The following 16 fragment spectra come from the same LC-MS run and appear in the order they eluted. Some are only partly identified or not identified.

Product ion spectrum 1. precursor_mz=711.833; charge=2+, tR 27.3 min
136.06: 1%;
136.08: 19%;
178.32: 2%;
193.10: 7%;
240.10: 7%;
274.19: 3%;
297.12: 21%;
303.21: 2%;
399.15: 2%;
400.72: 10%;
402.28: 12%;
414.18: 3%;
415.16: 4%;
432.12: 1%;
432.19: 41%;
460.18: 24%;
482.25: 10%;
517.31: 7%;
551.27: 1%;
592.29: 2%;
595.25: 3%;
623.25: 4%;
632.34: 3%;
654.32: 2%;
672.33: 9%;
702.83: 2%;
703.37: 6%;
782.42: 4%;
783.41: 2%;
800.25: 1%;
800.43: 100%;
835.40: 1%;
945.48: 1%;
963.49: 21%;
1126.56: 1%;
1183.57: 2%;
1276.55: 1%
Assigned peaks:
  303.21 y2
  402.28 y3
  517.31 y4
  632.34 y5
  703.37 y6
  800.43 y7
  400.72 y7++
  963.49 y8
  482.25 y8++
  1126.56 y9
  1183.57 y10
  592.29 y10++
  240.10 b2
  297.12 b3
  460.18 b4
  623.25 b5
  1276.55 b11
  782.42 y7-H2O
  945.48 y8-H2O
  432.19 a4
  595.25 a5
  702.83 prec-H2O++
  399.15 int. PADD
  654.32 int. PADDVR
  136.08 imm. Y
Top hit: [Glu->pyro-Glu]-EQGYYPADDVRK
Match confidence: more likely than not

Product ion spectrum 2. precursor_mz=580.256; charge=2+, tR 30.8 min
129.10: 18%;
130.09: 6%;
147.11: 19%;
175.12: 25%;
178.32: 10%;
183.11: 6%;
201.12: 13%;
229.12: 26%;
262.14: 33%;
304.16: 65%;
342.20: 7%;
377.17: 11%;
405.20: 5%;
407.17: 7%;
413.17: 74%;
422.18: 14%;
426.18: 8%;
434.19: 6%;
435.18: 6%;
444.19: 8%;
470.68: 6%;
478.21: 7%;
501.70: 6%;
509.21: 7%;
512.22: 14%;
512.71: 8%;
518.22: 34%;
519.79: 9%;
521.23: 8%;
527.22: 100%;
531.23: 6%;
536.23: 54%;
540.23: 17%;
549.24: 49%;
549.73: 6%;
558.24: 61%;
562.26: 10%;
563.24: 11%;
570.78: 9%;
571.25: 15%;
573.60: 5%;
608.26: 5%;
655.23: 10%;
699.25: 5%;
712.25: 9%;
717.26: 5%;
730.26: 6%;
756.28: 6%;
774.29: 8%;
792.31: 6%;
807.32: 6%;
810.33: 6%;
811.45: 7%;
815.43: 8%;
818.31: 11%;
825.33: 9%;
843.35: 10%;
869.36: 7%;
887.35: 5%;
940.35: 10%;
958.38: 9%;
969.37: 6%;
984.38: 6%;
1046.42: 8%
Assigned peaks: no ion series assigned
Top hit: no reliable match

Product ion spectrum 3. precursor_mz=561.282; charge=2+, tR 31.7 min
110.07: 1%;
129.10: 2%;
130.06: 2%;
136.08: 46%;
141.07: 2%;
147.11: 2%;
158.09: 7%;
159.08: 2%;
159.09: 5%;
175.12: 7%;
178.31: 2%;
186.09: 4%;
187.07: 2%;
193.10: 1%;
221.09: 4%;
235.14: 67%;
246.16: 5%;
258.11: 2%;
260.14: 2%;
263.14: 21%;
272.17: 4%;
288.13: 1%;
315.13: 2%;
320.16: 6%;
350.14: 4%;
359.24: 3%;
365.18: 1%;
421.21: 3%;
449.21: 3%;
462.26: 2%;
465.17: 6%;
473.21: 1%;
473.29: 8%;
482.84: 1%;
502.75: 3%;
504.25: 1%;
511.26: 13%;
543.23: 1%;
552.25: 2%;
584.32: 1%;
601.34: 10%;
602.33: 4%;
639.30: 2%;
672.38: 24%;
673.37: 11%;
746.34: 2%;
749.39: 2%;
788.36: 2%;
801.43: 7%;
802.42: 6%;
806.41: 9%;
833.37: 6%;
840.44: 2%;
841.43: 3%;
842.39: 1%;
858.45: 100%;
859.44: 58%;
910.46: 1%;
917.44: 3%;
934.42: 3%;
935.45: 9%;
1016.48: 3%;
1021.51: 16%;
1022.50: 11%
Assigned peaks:
  175.12 y1
  246.16 y2
  359.24 y3
  473.29 y4
  601.34 y5
  672.38 y6
  801.43 y7
  858.45 y8
  1021.51 y9
  511.26 y9++
  263.14 b2
  320.16 b3
  449.21 b4
  158.09 y1-NH3
  584.32 y5-NH3
  840.44 y8-H2O
  841.43 y8-NH3
  421.21 y8-NH3++
  502.75 y9-NH3++
  235.14 a2
  159.08 int. GE-CO
  187.07 int. GE
  193.10 int. YG-CO
  221.09 int. YG
  258.11 int. GEA
  350.14 int. YGE
  136.08 imm. Y
Top hit: VYGEAQNLAR via the M+1 peak
Match confidence: highly likely
Monoisotopic mass: 1119.5673 Da; Bonds covered: 9 of 9; Residues whose order the peaks leave open: none

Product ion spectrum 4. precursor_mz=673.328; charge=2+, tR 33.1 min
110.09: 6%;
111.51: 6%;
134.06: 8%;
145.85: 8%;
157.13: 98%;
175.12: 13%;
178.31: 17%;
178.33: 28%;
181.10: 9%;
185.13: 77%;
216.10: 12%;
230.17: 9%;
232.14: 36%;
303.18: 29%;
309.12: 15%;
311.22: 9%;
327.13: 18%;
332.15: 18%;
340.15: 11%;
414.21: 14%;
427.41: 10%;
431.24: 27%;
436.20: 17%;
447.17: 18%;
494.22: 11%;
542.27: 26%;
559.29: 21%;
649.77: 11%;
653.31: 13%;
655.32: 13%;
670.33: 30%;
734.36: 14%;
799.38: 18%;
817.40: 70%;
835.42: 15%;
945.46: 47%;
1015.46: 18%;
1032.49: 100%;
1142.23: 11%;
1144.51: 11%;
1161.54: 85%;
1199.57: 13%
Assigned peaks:
  175.12 y1
  232.14 y2
  303.18 y3
  431.24 y4
  559.29 y5
  670.33 y6
  817.40 y7
  945.46 y8
  1032.49 y9
  1161.54 y10
  185.13 b2
  414.21 y4-NH3
  542.27 y5-NH3
  653.31 y6-NH3
  1015.46 y9-NH3
  1144.51 y10-NH3
  157.13 a2
  216.10 int. SQ
Top hit: ALESQFQ[Ammonia-loss]QQAGR
Match confidence: about even
Competing matches: ALESQFQQ[Ammonia-loss]QAGR - less likely
Positional isomers that this scan does not fully resolve.

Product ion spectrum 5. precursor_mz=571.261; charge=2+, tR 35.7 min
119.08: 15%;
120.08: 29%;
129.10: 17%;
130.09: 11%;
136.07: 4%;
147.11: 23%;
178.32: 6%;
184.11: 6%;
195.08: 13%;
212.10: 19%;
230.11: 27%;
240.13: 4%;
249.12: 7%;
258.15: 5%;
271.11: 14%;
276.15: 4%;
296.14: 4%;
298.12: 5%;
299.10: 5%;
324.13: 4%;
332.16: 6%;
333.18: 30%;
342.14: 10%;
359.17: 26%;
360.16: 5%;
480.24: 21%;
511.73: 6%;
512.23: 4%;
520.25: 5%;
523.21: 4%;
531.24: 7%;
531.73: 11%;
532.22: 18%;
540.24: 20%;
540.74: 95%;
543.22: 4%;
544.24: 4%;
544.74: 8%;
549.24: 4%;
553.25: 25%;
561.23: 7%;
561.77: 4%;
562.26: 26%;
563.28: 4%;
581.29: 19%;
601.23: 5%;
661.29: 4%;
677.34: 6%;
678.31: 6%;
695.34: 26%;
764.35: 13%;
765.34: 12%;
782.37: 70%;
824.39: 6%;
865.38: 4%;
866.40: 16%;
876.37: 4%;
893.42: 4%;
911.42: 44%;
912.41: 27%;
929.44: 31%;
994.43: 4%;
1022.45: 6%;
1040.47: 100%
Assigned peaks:
  147.11 y1
  276.15 y2
  333.18 y3
  480.24 y4
  581.29 y5
  695.34 y6
  782.37 y7
  929.44 y8
  1040.47 y9
  360.16 b3
  561.23 b5
  129.10 y1-H2O
  130.09 y1-NH3
  258.15 y2-H2O
  563.28 y5-H2O
  678.31 y6-NH3
  764.35 y7-H2O
  765.34 y7-NH3
  911.42 y8-H2O
  912.41 y8-NH3
  1022.45 y9-H2O
  511.73 y9-H2O++
  512.23 y9-NH3++
  195.08 b2-H2O
  342.14 b3-H2O
  543.22 b5-H2O
  332.16 a3
  562.26 prec-H2O++
  249.12 int. TF
  120.08 imm. F
Top hit: TQ[Ammonia-loss]FSNTFGEK
Match confidence: about even

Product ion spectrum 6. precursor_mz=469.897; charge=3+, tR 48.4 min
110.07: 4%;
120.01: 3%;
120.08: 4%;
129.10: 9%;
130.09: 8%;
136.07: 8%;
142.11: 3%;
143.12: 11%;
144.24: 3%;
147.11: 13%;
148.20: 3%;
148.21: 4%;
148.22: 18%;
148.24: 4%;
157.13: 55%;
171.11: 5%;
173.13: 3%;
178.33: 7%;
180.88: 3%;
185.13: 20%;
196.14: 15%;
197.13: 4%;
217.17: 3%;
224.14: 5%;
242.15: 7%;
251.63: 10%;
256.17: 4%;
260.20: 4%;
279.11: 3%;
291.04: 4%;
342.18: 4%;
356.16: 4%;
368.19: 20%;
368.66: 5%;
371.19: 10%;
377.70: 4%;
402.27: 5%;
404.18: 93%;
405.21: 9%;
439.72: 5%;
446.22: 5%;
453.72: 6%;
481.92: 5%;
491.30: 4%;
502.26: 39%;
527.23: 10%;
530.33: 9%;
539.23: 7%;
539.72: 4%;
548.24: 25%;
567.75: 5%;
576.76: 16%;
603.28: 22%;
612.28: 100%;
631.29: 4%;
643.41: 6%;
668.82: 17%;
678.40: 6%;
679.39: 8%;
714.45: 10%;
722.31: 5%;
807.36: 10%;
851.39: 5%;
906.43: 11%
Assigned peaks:
  147.11 y1
  405.21 y4
  502.26 y5
  251.63 y5++
  527.23 y10++
  576.76 y11++
  612.28 y12++
  668.82 y13++
  185.13 b2
  256.17 b3
  807.36 b8
  906.43 b9
  129.10 y1-H2O
  130.09 y1-NH3
  603.28 y12-H2O++
  157.13 a2
  143.12 int. AV-CO
  171.11 int. AV
  197.13 int. VP
  242.15 int. AVA
  356.16 int. PSGN
Top hit: ALAVAVEDVPSGNK + a calcium ion in place of two protons (+37.947 Da) (site open)
Match confidence: highly likely

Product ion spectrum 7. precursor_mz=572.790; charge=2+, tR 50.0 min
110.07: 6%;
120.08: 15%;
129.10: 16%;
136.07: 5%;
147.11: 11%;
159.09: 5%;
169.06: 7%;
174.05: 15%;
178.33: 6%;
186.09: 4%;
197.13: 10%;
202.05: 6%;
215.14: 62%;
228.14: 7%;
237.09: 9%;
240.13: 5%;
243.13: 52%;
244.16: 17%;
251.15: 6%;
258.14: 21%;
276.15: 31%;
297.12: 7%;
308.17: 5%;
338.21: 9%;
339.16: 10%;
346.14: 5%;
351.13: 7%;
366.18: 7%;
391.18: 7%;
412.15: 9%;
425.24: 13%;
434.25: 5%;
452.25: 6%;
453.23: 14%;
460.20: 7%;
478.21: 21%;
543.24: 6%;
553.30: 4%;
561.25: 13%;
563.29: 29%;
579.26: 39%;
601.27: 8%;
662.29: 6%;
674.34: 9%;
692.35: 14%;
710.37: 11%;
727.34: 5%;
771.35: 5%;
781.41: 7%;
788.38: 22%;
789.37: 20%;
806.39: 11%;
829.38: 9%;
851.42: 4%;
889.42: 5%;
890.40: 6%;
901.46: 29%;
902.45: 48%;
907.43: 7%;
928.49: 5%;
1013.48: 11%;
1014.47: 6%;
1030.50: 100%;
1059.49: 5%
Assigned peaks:
  147.11 y1
  276.15 y2
  391.18 y3
  478.21 y4
  579.26 y5
  692.35 y6
  789.37 y7
  902.45 y8
  243.13 b2
  453.23 b4
  129.10 y1-H2O
  258.14 y2-H2O
  460.20 y4-H2O
  561.25 y5-H2O
  674.34 y6-H2O
  771.35 y7-H2O
  1013.48 y9-H2O
  1014.47 y9-NH3
  338.21 b3-H2O
  851.42 b8-H2O
  215.14 a2
  425.24 a4
Top hit: LEIN[Ammonia-loss]LTSDEK
Match confidence: more likely than not

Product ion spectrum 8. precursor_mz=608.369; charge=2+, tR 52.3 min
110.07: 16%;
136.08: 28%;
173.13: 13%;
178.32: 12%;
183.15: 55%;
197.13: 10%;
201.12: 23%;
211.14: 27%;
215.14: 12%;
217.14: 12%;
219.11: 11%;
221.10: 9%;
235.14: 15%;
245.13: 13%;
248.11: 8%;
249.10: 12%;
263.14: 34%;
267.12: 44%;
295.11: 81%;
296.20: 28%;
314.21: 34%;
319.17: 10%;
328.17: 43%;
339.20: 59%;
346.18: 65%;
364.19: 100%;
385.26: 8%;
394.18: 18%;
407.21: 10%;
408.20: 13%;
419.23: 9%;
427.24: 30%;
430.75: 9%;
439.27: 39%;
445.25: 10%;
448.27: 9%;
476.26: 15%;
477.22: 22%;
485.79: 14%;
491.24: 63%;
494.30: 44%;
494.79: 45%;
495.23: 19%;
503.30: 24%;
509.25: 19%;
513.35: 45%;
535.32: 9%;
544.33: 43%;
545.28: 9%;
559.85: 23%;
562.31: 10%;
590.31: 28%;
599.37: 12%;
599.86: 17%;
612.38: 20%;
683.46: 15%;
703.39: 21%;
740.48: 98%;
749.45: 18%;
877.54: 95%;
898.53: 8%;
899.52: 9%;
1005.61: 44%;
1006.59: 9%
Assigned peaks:
  513.35 y4
  683.46 y6
  740.48 y7
  877.54 y8
  439.27 y8++
  1005.61 y9
  503.30 y9++
  559.85 y10++
  211.14 b2
  339.20 b3
  476.26 b4
  590.31 b6
  703.39 b7
  535.32 b10++
  494.79 y9-NH3++
  183.15 a2
  448.27 a4
  562.31 a6
  599.37 prec-H2O++
  599.86 prec-NH3++
  110.07 imm. H
Top hit: PIQHGGIPLRK
Match confidence: almost certain
Monoisotopic mass: 1214.7248 Da; Bonds covered: 8 of 10; Residues whose order the peaks leave open: P8-R10

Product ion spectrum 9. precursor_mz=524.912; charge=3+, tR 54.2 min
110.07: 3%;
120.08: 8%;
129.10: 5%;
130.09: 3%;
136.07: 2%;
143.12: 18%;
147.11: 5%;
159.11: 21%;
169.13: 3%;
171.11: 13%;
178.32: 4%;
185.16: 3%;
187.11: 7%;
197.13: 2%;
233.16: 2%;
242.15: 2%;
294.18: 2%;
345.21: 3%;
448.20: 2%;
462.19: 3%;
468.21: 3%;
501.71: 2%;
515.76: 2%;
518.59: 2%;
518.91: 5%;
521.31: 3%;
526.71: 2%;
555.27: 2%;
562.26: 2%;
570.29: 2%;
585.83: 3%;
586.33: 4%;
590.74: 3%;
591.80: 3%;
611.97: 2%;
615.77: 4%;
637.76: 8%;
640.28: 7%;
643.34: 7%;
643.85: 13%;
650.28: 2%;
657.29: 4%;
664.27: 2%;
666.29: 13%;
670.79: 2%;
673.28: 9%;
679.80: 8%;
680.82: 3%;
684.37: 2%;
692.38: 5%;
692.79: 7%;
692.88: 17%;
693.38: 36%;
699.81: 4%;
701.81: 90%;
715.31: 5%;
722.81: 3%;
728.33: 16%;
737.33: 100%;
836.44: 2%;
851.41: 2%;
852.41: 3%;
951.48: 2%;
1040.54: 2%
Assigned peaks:
  147.11 y1
  294.18 y2
  521.31 y4
  501.71 y9++
  615.77 y11++
  666.29 y12++
  701.81 y13++
  468.21 y13+++
  737.33 y14++
  171.11 b2
  242.15 b3
  129.10 y1-H2O
  130.09 y1-NH3
  657.29 y12-H2O++
  728.33 y14-H2O++
  143.12 a2
  518.91 prec-H2O+++
  120.08 imm. F
Top hit: VAATVEGAGEELNFK with a calcium ion in place of two protons (+37.947 Da); the site is not settled
Match confidence: highly likely
Protein match: BY PROTMAP: gi|472586193|gb|EMS23721.1| elongation factor 3 [Rhodosporidium toruloides NP11] gi|647397721|emb|CDR40957.1| RHTO0S05e09714g1_1 [Rhodosporidium toruloides] (FGENESH: predicted gene_12.262, A0A0K3CSR9); Species: Rhodotorula toruloides

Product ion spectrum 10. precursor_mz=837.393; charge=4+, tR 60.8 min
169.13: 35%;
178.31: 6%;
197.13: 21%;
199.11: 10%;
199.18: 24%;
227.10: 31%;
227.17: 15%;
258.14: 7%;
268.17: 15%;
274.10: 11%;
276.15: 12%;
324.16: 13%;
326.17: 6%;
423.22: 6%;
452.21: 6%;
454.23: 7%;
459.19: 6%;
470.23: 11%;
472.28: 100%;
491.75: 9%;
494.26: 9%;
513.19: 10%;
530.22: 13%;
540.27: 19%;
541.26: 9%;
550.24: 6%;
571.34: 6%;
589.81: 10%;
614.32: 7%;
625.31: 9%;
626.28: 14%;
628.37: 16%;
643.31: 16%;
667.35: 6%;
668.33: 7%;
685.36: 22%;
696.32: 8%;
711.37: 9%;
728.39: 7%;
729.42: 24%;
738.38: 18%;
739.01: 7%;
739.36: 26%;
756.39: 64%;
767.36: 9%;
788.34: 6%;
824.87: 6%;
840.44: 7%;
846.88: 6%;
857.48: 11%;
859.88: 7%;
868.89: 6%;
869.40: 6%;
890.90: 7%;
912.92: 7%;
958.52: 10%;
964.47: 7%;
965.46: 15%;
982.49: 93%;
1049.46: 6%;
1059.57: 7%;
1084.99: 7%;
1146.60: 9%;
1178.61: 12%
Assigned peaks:
  276.15 y2
  472.28 y4
  571.34 y5
  628.37 y6
  729.42 y7
  857.48 y8
  958.52 y9
  1059.57 y10
  1146.60 y11
  912.92 y18++
  1049.46 y21++
  1084.99 y22++
  227.17 b2
  614.32 b6
  685.36 b7
  756.39 b8
  982.49 b10
  1178.61 b12
  258.14 y2-H2O
  840.44 y8-NH3
  667.35 b7-H2O
  668.33 b7-NH3
  738.38 b8-H2O
  739.36 b8-NH3
  964.47 b10-H2O
  965.46 b10-NH3
  199.18 a2
  728.39 a8
  169.13 int. PV-CO
  197.13 int. PV
  199.11 int. PE-CO
  227.10 int. PE
  268.17 int. PVA
  274.10 int. SGE
  324.16 int. PEP
  326.17 int. EPV
  423.22 int. PEPV
  470.23 int. PVASD
  494.26 int. PEPVA
  541.26 int. PVASDA
Top hit: LLSGENAAPEPVASDAPVAADATSTTQTGVPVEK, carrying an iron(III) ion in place of three protons (+52.911 Da) at an undetermined site
Match confidence: highly likely

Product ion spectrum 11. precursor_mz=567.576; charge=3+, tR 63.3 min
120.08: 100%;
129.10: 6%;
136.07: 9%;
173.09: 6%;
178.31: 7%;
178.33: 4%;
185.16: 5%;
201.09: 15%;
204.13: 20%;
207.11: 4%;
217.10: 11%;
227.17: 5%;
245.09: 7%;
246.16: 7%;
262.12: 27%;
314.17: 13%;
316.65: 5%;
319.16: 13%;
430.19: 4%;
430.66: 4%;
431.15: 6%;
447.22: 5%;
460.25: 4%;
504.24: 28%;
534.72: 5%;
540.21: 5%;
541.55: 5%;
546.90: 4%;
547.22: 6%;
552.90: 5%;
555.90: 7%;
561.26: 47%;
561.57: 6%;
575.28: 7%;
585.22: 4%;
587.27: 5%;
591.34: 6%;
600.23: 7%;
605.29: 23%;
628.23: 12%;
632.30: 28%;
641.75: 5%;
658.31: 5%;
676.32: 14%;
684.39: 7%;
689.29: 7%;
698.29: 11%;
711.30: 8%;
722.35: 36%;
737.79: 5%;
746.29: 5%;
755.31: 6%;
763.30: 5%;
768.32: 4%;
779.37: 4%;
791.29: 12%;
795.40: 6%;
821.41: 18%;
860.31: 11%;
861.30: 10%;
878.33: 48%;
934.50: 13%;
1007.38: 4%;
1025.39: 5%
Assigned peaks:
  204.13 y2
  319.16 y3
  447.22 y4
  504.24 y5
  605.29 y6
  676.32 y7
  262.12 b2
  628.23 b5
  791.29 b6
  878.33 b7
  1025.39 b8
  129.10 y1-H2O
  430.19 y4-NH3
  587.27 y6-H2O
  658.31 y7-H2O
  711.30 y13-H2O++
  768.32 y14-H2O++
  245.09 b2-NH3
  860.31 b7-H2O
  861.30 b7-NH3
  1007.38 b8-H2O
  600.23 a5
  763.30 a6
  561.57 prec-H2O+++
  173.09 int. AT
  120.08 imm. F
  136.07 imm. Y
Top hit: FNLNDYSFATGQDGK with an aluminium ion in place of three protons (+23.958 Da) (unlocalised)
Match confidence: highly likely

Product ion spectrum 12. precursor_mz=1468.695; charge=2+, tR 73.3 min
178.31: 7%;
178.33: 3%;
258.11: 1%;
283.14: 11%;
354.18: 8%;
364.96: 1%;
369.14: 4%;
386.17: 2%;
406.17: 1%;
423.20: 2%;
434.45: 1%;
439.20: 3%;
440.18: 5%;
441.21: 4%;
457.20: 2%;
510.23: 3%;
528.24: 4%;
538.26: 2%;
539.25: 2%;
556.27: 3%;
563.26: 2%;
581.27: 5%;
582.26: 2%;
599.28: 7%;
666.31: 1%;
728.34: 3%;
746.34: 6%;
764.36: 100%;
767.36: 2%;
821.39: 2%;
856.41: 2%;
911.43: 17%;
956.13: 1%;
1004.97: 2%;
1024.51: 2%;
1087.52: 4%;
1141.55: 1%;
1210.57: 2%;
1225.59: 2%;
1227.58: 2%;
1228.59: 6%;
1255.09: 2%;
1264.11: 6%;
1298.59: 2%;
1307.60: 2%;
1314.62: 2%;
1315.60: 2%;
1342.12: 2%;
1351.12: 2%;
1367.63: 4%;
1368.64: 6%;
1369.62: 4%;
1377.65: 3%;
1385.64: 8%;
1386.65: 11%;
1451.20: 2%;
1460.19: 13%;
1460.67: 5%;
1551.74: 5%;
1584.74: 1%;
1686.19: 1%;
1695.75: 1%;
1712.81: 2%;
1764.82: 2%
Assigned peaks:
  764.36 y8
  911.43 y9
  1024.51 y10
  1225.59 y12
  1551.74 y15
  258.11 b2
  386.17 b3
  457.20 b4
  556.27 b5
  856.41 b8
  1227.58 b11
  1385.64 b13
  746.34 y8-H2O
  369.14 b3-NH3
  439.20 b4-H2O
  440.18 b4-NH3
  538.26 b5-H2O
  539.25 b5-NH3
  666.31 b6-H2O
  1367.63 b13-H2O
  1004.97 b19-NH3++
  1255.09 b24-NH3++
  1298.59 b25-NH3++
  1342.12 b26-NH3++
  1377.65 b27-NH3++
  283.14 int. PGQ
  354.18 int. PGQA
  441.21 int. PGQAS
  528.24 int. PTQSN
  1386.65 b13 M+1
Top hit: QEQAVQTAFSHSAPTQSNLFPGQASSAF
Match confidence: highly likely
Monoisotopic mass: 2935.3737 Da; Bonds covered: 11 of 27; Residues whose order the peaks leave open: Q1-E2, Q6-A8, F9-H11, S12-A13, P14-Q16, S17-N18, P21-F28

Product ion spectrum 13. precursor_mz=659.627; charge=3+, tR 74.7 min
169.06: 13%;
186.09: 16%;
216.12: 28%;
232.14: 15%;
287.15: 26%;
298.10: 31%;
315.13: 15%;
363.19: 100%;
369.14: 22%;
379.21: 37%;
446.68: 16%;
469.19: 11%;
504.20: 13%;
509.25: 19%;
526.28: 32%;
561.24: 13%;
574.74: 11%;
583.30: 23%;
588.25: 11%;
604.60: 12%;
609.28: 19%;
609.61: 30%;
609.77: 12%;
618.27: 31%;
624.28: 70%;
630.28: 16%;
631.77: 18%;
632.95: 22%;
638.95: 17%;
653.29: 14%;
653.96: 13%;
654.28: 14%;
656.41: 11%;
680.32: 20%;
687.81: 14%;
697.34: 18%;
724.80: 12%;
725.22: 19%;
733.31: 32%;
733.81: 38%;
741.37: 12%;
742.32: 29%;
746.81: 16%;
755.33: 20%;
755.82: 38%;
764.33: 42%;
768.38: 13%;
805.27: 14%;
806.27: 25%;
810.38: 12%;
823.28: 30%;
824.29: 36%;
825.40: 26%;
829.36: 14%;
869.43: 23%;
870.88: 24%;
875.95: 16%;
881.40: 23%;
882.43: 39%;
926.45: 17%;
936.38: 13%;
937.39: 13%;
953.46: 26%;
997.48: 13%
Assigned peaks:
  232.14 y2
  379.21 y3
  526.28 y4
  741.37 y6
  869.43 y8
  186.09 b2
  315.13 b3
  823.28 b8
  936.38 b9
  509.25 y4-NH3
  953.46 y9-NH3
  169.06 b2-NH3
  298.10 b3-NH3
  369.14 b4-NH3
  805.27 b8-H2O
  653.96 prec-NH3+++
  937.39 b9 M+1
Top hit: QGEAEGVVIATGANTFFGR, carrying an iron(III) ion in place of three protons (+52.911 Da) at an undetermined site
Match confidence: highly likely

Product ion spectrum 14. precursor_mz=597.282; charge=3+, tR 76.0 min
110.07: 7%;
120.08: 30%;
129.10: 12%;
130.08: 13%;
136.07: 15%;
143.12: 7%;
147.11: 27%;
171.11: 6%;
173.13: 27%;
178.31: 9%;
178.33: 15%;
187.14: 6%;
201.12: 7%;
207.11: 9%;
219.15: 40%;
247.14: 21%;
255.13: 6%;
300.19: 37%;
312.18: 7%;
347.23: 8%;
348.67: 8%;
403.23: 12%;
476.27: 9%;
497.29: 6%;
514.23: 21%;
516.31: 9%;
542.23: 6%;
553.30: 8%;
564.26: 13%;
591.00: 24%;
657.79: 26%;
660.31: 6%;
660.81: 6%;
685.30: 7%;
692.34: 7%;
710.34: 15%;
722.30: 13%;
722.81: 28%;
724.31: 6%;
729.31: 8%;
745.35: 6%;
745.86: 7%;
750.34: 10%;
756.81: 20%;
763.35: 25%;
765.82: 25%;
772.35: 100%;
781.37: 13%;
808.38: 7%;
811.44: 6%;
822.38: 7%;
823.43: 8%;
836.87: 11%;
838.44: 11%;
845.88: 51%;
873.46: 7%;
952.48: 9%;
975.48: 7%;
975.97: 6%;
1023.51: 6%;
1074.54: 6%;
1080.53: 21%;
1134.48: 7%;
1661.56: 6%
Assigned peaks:
  147.11 y1
  347.23 y3
  476.27 y4
  692.34 y6
  722.81 y13++
  772.35 y14++
  845.88 y15++
  564.26 y15+++
  247.14 b2
  403.23 b4
  129.10 y1-H2O
  130.08 y1-NH3
  685.30 y12-H2O++
  836.87 y15-H2O++
  219.15 a2
  173.13 int. SI-CO
  201.12 int. SI
  120.08 imm. F
Top hit: VFVGNLPFDATDESIK and a calcium ion in place of two protons (+37.947 Da), position not fixed by the fragments
Match confidence: highly likely

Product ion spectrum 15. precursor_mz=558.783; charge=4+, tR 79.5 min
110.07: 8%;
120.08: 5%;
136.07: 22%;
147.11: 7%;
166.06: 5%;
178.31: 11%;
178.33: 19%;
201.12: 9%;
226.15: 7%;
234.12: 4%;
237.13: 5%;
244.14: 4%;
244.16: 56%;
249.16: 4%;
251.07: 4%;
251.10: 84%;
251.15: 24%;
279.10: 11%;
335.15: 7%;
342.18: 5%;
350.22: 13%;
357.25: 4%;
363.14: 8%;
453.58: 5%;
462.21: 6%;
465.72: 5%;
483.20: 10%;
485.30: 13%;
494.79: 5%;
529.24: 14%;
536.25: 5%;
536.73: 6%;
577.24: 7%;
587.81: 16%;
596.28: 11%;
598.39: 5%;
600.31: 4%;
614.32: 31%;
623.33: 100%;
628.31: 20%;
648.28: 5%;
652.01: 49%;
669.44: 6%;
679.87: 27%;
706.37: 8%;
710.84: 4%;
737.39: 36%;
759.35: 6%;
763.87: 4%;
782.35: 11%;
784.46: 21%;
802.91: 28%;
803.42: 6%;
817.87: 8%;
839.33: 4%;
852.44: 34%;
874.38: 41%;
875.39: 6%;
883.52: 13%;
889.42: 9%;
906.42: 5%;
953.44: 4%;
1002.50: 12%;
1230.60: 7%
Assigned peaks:
  147.11 y1
  244.16 y2
  357.25 y3
  485.30 y5
  598.39 y6
  669.44 y7
  784.46 y8
  883.52 y9
  587.81 y12++
  623.33 y13++
  679.87 y14++
  453.58 y14+++
  737.39 y15++
  802.91 y16++
  852.44 y17++
  614.32 y18+++
  652.01 y19+++
  706.37 y20+++
  279.10 b2
  529.24 b4
  628.31 b5
  759.35 b6
  874.38 b7
  782.35 b14++
  817.87 b15++
  226.15 y2-H2O
  251.10 a2
  600.31 a5
  237.13 int. HV
  251.15 int. IH
  350.22 int. IHV
  363.14 int. AD[Dehydrated]GH
  483.20 int. HVMD
  110.07 imm. H
  136.07 imm. Y
Top hit: DYIHVMDLAD[Dehydrated]GHVDALGALPK
Match confidence: highly likely
Monoisotopic mass: 2231.1045 Da; Bonds covered: 17 of 20; Residues whose order the peaks leave open: D10-H12, G17-A18

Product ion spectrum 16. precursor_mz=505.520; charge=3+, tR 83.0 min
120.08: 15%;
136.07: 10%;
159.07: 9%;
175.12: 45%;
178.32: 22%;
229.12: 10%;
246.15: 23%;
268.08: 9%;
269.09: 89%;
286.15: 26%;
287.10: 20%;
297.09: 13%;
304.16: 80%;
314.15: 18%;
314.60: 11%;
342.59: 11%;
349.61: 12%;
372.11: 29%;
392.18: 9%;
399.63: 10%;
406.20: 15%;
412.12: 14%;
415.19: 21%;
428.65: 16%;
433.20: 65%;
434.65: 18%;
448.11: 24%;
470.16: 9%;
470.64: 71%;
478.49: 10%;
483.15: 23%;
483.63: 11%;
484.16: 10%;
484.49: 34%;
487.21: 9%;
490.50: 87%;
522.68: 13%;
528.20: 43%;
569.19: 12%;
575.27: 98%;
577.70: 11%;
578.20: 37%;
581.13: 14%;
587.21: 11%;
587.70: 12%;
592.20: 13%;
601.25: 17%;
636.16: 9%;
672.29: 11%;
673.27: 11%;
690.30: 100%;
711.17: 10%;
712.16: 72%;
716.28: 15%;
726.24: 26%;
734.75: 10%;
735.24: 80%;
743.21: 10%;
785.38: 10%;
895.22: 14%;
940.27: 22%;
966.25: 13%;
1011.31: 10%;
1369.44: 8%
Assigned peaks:
  175.12 y1
  304.16 y2
  433.20 y3
  575.27 y5
  743.21 y6
  372.11 y6++
  428.65 y7++
  522.68 y9++
  587.21 y10++
  528.20 b4
  940.27 b7
  1011.31 b8
  286.15 y2-H2O
  415.19 y3-H2O
  487.21 y4-NH3
  578.20 y10-H2O++
  314.15 a2
Top hit: C[Nethylmaleimide]IEGMIDAAEER and an iron(III) ion in place of three protons (+52.911 Da), position not fixed by the fragments
Match confidence: highly likely

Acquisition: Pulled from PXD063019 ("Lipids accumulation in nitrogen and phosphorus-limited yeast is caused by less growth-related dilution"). Species in the dataset: Yarrowia lipolytica and Rhodotorula toruloides. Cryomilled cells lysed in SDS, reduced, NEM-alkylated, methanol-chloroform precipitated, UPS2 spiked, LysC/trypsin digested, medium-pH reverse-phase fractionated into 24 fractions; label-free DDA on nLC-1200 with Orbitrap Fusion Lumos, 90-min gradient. The proteins underwent trypsin digestion. Ion dissociation was performed by HCD.